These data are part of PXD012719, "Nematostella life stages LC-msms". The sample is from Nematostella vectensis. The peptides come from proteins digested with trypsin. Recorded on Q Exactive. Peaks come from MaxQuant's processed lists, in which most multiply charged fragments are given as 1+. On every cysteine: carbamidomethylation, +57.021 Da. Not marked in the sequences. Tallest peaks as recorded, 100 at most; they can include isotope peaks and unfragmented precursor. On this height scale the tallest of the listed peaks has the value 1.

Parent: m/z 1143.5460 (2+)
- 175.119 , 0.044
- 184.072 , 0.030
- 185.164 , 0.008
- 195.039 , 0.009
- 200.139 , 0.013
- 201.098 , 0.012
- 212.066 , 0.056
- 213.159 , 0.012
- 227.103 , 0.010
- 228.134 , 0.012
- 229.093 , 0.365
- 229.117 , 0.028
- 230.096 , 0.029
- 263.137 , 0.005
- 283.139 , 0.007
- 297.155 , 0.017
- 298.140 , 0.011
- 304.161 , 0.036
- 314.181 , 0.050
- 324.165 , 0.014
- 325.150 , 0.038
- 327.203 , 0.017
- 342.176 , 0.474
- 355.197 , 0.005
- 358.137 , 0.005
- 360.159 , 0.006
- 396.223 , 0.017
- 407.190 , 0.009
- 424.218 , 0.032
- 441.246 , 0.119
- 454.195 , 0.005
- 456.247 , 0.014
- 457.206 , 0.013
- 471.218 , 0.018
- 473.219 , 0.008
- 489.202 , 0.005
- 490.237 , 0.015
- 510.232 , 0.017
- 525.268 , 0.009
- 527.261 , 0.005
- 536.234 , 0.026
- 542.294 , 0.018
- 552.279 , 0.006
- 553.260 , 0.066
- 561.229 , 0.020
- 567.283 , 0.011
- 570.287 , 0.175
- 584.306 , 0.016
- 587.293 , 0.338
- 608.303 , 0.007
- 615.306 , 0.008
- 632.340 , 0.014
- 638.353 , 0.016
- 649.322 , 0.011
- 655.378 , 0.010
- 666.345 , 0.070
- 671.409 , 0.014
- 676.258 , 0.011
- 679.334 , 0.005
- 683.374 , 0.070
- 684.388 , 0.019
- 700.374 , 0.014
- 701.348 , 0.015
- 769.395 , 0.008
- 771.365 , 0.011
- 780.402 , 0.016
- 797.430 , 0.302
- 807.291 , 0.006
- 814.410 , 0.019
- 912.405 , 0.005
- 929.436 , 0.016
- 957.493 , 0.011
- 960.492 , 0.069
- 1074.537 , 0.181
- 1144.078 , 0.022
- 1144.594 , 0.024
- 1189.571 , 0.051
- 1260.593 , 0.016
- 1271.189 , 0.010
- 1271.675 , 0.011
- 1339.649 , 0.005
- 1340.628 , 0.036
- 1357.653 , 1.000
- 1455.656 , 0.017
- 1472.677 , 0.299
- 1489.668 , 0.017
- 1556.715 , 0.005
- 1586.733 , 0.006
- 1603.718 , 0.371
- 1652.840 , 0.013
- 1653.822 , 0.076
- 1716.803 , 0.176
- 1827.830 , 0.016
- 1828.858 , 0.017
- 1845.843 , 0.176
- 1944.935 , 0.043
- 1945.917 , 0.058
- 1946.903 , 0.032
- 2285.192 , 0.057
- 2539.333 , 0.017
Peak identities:
175.119	y1+
304.161	y2+
490.237	y3+
587.293	y4+
700.374	y5+
797.430	y6+
960.492	y7+
1074.537	y8+
1189.571	y9+
1260.593	y10+
1357.653	y11+
679.334	y11++
1472.677	y12+
1603.718	y13+
1716.803	y14+
1845.843	y15+
229.093	b2+
342.176	b3+
441.246	b4+
570.287	b5+
683.374	b6+
814.410	b7+
929.436	b8+
1489.668	b13+
780.402	y6-NH3+
1339.649	y11-H2O+
1340.628	y11-NH3+
1455.656	y12-NH3+
1827.830	y15-H2O+
212.066	b2-NH3+
324.165	b3-H2O+
325.150	b3-NH3+
424.218	b4-NH3+
552.279	b5-H2O+
553.260	b5-NH3+
666.345	b6-NH3+
912.405	b8-NH3+
201.098	a2+
314.181	a3+
542.294	a5+
655.378	a6+
185.164	internal IV-CO
200.139	internal NI-CO
213.159	internal IV
228.134	internal NI
229.117	internal VE
327.203	internal NIV
360.159	internal IMD
456.247	internal NIVE
489.202	internal EIMD
561.229	internal PADNY
230.096	b2+ isotope
Rank 1: NNIVEIMDPADNYPLPWER
Certainty: confident
Modifications: none
Calculated mass: 2285.0787 Da
Error: -0.5 ppm
Matched intensity: 86%
Cleavages seen: 17 of 18
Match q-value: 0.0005
Source protein: Protein DD3-3 (NEMVEDRAFT_v1g237252, A7SGR6)
Protein positions: 527-545